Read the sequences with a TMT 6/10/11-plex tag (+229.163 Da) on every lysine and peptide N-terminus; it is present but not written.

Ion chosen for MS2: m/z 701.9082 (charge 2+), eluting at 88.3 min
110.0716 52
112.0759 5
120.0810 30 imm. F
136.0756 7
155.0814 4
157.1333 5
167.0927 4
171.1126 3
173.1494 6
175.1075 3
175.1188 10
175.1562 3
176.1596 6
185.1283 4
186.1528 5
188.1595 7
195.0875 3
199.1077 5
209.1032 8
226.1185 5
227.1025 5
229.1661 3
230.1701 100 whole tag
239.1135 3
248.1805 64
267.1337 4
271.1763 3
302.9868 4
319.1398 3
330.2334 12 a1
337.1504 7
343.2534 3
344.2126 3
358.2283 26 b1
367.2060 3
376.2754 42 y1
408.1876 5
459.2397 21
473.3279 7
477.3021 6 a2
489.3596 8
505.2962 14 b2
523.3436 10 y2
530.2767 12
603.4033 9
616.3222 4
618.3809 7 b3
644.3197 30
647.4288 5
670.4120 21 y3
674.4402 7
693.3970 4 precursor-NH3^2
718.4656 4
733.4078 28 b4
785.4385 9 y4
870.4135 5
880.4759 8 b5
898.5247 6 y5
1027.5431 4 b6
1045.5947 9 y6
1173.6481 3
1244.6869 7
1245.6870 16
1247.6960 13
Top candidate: QFLDFFK (0.99)
Modified residues: only the fixed ones | Theoretical neutral mass: 1401.8062 Da | Mass error: -3.1 ppm | Bond coverage: 6 of 6 | From protein: Ubiquitin-like modifier-activating enzyme 1 (UBA1, A0A9L0SGW6) | Neutral mass: 1401.802 Da

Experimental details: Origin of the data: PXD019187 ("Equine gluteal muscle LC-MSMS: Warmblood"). The sample was sourced from Equus caballus. Experimental condition: strain: Warmblood; material: gluteus medius muscle; mixed groups: myofibrillar myopathy and control horses in one TMT10 set; extract: RIPA buffer protein extract, tryptic peptides. Protein digestion was performed with trypsin. Source instrument: Q Exactive HF.